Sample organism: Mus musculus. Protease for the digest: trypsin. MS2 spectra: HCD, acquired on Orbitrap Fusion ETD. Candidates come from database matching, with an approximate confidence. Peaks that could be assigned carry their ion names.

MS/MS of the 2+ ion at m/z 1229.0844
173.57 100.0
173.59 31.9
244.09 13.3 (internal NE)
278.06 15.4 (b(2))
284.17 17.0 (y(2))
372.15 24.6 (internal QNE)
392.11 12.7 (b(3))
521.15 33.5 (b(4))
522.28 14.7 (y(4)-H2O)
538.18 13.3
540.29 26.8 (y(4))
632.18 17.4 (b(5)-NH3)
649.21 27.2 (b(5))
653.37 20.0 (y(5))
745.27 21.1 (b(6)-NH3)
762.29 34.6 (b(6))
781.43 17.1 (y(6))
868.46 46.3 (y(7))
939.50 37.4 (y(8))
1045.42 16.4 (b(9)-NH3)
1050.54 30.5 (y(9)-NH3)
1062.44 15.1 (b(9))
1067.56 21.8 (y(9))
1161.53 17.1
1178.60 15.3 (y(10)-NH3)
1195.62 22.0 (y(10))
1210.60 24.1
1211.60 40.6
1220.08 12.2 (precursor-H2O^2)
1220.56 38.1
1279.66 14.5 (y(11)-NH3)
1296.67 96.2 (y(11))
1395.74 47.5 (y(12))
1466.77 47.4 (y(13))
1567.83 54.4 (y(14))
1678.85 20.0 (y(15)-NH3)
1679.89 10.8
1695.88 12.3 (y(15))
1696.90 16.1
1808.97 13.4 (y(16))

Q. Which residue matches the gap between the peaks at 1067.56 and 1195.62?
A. Gap 128.06: glutamine (Q), residue mass 128.06.

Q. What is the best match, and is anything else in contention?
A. C[+45.9877]QNEQLQTAVTQQASQIQQHK [0.99]

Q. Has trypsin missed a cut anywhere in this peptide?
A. The peptide contains none.